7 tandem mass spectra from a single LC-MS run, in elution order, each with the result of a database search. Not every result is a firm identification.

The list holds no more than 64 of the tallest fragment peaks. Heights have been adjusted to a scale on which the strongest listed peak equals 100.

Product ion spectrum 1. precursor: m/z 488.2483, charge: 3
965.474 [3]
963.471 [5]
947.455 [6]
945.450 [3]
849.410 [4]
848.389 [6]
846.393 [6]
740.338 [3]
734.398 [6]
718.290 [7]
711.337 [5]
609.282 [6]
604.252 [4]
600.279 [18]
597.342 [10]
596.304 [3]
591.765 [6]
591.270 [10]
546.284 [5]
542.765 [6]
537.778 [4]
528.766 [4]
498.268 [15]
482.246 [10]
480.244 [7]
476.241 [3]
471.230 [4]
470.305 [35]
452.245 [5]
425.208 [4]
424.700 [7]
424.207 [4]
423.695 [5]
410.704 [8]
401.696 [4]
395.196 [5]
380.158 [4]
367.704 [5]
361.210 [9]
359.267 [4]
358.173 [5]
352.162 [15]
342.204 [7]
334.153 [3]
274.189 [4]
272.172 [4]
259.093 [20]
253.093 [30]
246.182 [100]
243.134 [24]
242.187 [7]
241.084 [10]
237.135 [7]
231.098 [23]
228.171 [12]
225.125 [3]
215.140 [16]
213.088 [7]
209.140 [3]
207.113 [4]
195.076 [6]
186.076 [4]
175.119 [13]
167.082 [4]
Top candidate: EEIKNN[Deamidated]HVHDVK
Probability correct: 95%
Molecular formula: C62H99N19O22 | Calculated monoisotopic mass: 1461.7212 Da | Protein's organism: Bombyx mori
Peak identities:
965.474 [3] b8
963.471 [5] y8
947.455 [6] b8-H2O
945.450 [3] y8-H2O
849.410 [4] ?
848.389 [6] b7-H2O
846.393 [6] ?
740.338 [3] ?
734.398 [6] y6
718.290 [7] ?
711.337 [5] b6-H2O
609.282 [6] b10++
604.252 [4] ?
600.279 [18] b10-H2O++
597.342 [10] y5
596.304 [3] b5-H2O
591.765 [6] ?
591.270 [10] ?
546.284 [5] y9++
542.765 [6] b9-H2O++
537.778 [4] y9-NH3++
528.766 [4] ?
498.268 [15] y4
482.246 [10] precursor-H2O+++
480.244 [7] ?
476.241 [3] ?
471.230 [4] ?
470.305 [35] ?
452.245 [5] ?
425.208 [4] ?
424.700 [7] b7-H2O++
424.207 [4] ?
423.695 [5] ?
410.704 [8] ?
401.696 [4] ?
395.196 [5] ?
380.158 [4] ?
367.704 [5] y6++
361.210 [9] y3
359.267 [4] ?
358.173 [5] internal KNN[Deamidated]
352.162 [15] internal N[Deamidated]HV
342.204 [7] ?
334.153 [3] ?
274.189 [4] ?
272.172 [4] ?
259.093 [20] b2
253.093 [30] internal N[Deamidated]H
246.182 [100] y2
243.134 [24] internal EI
242.187 [7] internal IK
241.084 [10] b2-H2O
237.135 [7] internal HV
231.098 [23] a2
228.171 [12] y2-H2O
225.125 [3] internal EI-H2O
215.140 [16] internal EI-CO
213.088 [7] ?
209.140 [3] internal HV-CO
207.113 [4] ?
195.076 [6] ?
186.076 [4] ?
175.119 [13] ?
167.082 [4] ?

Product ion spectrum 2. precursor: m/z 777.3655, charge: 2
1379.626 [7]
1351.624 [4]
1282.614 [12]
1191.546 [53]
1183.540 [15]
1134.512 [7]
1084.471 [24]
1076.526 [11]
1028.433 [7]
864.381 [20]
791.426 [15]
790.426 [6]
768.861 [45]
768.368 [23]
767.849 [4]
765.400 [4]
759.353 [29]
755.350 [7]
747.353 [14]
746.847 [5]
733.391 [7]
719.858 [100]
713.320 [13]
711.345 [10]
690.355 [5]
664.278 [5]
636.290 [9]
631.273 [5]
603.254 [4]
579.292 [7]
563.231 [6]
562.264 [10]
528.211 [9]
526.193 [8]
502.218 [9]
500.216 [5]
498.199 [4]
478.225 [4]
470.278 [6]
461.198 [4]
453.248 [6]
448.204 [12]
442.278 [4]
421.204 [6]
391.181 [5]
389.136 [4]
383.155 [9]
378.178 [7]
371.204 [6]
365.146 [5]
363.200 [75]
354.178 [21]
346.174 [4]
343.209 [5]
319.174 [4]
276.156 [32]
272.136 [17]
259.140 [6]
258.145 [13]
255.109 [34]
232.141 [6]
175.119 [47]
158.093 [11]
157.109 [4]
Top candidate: no reliable match

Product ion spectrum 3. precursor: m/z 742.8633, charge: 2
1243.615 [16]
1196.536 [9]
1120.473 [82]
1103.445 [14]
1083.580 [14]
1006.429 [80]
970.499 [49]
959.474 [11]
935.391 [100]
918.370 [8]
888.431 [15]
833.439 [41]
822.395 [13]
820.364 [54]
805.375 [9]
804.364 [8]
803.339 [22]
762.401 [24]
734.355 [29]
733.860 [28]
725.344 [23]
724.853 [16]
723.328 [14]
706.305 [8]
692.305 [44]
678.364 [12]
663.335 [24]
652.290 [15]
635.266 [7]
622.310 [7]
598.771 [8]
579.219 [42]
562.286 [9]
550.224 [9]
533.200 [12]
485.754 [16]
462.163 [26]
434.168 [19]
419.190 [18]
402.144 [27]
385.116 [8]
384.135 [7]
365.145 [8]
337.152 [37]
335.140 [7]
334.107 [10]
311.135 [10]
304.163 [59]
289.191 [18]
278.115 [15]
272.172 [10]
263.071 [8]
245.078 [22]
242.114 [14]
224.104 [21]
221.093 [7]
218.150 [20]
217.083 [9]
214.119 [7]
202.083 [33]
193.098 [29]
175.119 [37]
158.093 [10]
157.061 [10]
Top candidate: not identified

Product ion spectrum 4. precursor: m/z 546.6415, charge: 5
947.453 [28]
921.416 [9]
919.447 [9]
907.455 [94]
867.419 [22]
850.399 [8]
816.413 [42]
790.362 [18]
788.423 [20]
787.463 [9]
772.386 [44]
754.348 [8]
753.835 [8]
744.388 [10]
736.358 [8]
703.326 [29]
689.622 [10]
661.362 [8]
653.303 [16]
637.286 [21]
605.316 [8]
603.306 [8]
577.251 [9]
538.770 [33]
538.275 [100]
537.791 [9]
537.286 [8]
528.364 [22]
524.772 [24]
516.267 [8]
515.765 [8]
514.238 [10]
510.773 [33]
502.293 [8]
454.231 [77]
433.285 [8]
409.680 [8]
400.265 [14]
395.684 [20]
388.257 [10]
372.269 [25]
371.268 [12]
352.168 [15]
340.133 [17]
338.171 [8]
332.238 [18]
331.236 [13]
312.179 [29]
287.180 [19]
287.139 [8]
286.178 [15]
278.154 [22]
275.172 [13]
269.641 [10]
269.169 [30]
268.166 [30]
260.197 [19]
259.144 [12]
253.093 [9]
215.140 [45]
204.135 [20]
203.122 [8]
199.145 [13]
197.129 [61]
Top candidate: ELYGSIHNN[Deamidated]GHSFTAYM[Oxidation]HDPEHR
Probability correct: 65%
Alternatives: ELYGSIHN[Deamidated]NGHSFTAYM[Oxidation]HDPEHR (15%)
Peak identities, taking the likeliest candidate:
947.453 [28] ?
921.416 [9] ?
919.447 [9] ?
907.455 [94] ?
867.419 [22] ?
850.399 [8] ?
816.413 [42] ?
790.362 [18] y6
788.423 [20] ?
787.463 [9] ?
772.386 [44] ?
754.348 [8] ?
753.835 [8] y12++
744.388 [10] ?
736.358 [8] ?
703.326 [29] ?
689.622 [10] y17+++
661.362 [8] ?
653.303 [16] y5
637.286 [21] ?
605.316 [8] ?
603.306 [8] ?
577.251 [9] y9-H2O++
538.770 [33] ?
538.275 [100] y4
537.791 [9] ?
537.286 [8] ?
528.364 [22] ?
524.772 [24] ?
516.267 [8] ?
515.765 [8] ?
514.238 [10] ?
510.773 [33] ?
502.293 [8] ?
454.231 [77] ?
433.285 [8] ?
409.680 [8] ?
400.265 [14] ?
395.684 [20] y6++
388.257 [10] ?
372.269 [25] ?
371.268 [12] ?
352.168 [15] ?
340.133 [17] ?
338.171 [8] ?
332.238 [18] ?
331.236 [13] ?
312.179 [29] y2
287.180 [19] ?
287.139 [8] ?
286.178 [15] ?
278.154 [22] ?
275.172 [13] ?
269.641 [10] y4++
269.169 [30] ?
268.166 [30] ?
260.197 [19] ?
259.144 [12] ?
253.093 [9] ?
215.140 [45] a2
204.135 [20] ?
203.122 [8] ?
199.145 [13] ?
197.129 [61] ?

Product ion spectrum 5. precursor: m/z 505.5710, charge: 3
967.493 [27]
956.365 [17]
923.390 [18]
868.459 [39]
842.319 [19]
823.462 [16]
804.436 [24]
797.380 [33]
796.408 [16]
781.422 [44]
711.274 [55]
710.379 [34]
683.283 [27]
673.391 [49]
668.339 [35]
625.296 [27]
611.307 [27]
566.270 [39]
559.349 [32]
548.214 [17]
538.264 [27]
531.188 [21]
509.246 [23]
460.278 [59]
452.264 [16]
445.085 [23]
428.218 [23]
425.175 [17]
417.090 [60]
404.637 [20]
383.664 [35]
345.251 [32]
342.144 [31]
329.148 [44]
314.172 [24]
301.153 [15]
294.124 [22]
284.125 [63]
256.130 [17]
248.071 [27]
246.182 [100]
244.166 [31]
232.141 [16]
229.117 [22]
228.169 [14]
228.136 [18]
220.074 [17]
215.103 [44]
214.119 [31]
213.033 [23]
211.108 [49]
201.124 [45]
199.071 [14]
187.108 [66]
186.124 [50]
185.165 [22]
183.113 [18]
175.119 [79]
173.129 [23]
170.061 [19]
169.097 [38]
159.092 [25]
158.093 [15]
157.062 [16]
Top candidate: SC[Carbamidomethyl]DK[Carbamidomethyl]YMNVDVVK
Probability correct: 60%
Alternatives: [Carbamidomethyl]-SC[Carbamidomethyl]DKYMNVDVVK (5%); SC[Carbamidomethyl]D[Carbamidomethyl]KYMNVDVVK (5%)
Peak identities, taking the likeliest candidate:
967.493 [27] y8
956.365 [17] b7
923.390 [18] ?
868.459 [39] ?
842.319 [19] b6
823.462 [16] ?
804.436 [24] y7
797.380 [33] ?
796.408 [16] ?
781.422 [44] ?
711.274 [55] b5
710.379 [34] ?
683.283 [27] a5
673.391 [49] y6
668.339 [35] ?
625.296 [27] ?
611.307 [27] ?
566.270 [39] ?
559.349 [32] y5
548.214 [17] b4
538.264 [27] ?
531.188 [21] b4-NH3
509.246 [23] ?
460.278 [59] y4
452.264 [16] ?
445.085 [23] ?
428.218 [23] internal NVDV
425.175 [17] ?
417.090 [60] ?
404.637 [20] ?
383.664 [35] ?
345.251 [32] y3
342.144 [31] ?
329.148 [44] internal NVD
314.172 [24] internal VDV
301.153 [15] ?
294.124 [22] ?
284.125 [63] ?
256.130 [17] ?
248.071 [27] b2
246.182 [100] y2
244.166 [31] ?
232.141 [16] ?
229.117 [22] ?
228.169 [14] ?
228.136 [18] ?
220.074 [17] a2
215.103 [44] ?
214.119 [31] ?
213.033 [23] ?
211.108 [49] ?
201.124 [45] ?
199.071 [14] ?
187.108 [66] ?
186.124 [50] ?
185.165 [22] ?
183.113 [18] ?
175.119 [79] ?
173.129 [23] y3++
170.061 [19] ?
169.097 [38] ?
159.092 [25] ?
158.093 [15] ?
157.062 [16] ?

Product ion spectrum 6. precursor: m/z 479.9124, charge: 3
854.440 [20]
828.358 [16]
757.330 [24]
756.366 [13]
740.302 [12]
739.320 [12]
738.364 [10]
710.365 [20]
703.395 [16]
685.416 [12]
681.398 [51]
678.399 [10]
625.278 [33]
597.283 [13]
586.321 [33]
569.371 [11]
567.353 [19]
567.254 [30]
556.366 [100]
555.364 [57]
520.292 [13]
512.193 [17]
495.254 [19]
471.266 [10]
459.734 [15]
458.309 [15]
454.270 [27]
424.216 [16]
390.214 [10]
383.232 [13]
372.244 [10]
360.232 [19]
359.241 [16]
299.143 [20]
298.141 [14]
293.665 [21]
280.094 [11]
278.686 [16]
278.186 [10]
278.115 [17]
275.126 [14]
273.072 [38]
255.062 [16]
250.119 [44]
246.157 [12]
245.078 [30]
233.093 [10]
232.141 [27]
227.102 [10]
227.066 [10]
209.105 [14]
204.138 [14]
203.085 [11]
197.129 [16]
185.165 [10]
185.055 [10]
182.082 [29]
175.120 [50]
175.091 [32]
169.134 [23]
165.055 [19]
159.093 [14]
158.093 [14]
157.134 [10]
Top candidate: unknown

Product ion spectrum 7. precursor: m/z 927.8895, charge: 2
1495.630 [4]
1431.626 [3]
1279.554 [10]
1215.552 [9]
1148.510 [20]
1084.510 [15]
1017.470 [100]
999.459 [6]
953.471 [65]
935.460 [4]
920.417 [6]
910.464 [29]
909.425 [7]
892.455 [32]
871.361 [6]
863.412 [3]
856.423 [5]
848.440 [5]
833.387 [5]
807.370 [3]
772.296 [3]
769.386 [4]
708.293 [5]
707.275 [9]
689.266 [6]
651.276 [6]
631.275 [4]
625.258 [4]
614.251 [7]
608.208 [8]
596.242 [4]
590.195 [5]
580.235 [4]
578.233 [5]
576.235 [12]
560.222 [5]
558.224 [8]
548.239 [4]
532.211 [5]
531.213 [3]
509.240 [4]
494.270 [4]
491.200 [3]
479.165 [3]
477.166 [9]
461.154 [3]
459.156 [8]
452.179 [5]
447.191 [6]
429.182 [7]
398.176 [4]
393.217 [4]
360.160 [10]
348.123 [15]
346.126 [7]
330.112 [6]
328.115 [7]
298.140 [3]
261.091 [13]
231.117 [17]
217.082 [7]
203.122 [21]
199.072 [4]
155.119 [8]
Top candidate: VMESEMMPSGD[Dehydrated]GQTM[Oxidation]VK
Probability correct: 70%
Alternatives: VMESEMMPSGDGQT[Dehydrated]M[Oxidation]VK (10%)
Peak identities, taking the likeliest candidate:
1495.630 [4] y14
1431.626 [3] y14-CH4SO
1279.554 [10] y12
1215.552 [9] y12-CH4SO
1148.510 [20] y11
1084.510 [15] y11-CH4SO
1017.470 [100] y10
999.459 [6] y10-H2O
953.471 [65] y10-CH4SO
935.460 [4] ?
920.417 [6] y9
910.464 [29] ?
909.425 [7] ?
892.455 [32] ?
871.361 [6] ?
863.412 [3] ?
856.423 [5] y9-CH4SO
848.440 [5] ?
833.387 [5] y8
807.370 [3] ?
772.296 [3] ?
769.386 [4] y8-CH4SO
708.293 [5] ?
707.275 [9] b6
689.266 [6] b6-H2O
651.276 [6] ?
631.275 [4] y12-H2O++
625.258 [4] ?
614.251 [7] ?
608.208 [8] ?
596.242 [4] ?
590.195 [5] ?
580.235 [4] ?
578.233 [5] ?
576.235 [12] b5
560.222 [5] ?
558.224 [8] b5-H2O
548.239 [4] a5
532.211 [5] ?
531.213 [3] ?
509.240 [4] y10++
494.270 [4] y4
491.200 [3] ?
479.165 [3] internal SEMM
477.166 [9] internal MESE
461.154 [3] ?
459.156 [8] ?
452.179 [5] ?
447.191 [6] b4
429.182 [7] b4-H2O
398.176 [4] ?
393.217 [4] y3
360.160 [10] b3
348.123 [15] internal MES
346.126 [7] internal ESE
330.112 [6] internal MES-H2O
328.115 [7] internal ESE-H2O
298.140 [3] ?
261.091 [13] internal ME
231.117 [17] b2
217.082 [7] internal ES
203.122 [21] a2
199.072 [4] internal ES-H2O
155.119 [8] ?

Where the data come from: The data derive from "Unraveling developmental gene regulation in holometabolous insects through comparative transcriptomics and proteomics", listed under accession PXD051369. The sample was obtained from Bombyx mori. Protein cleavage by trypsin. Data were collected with HCD fragmentation on Orbitrap Exploris 480.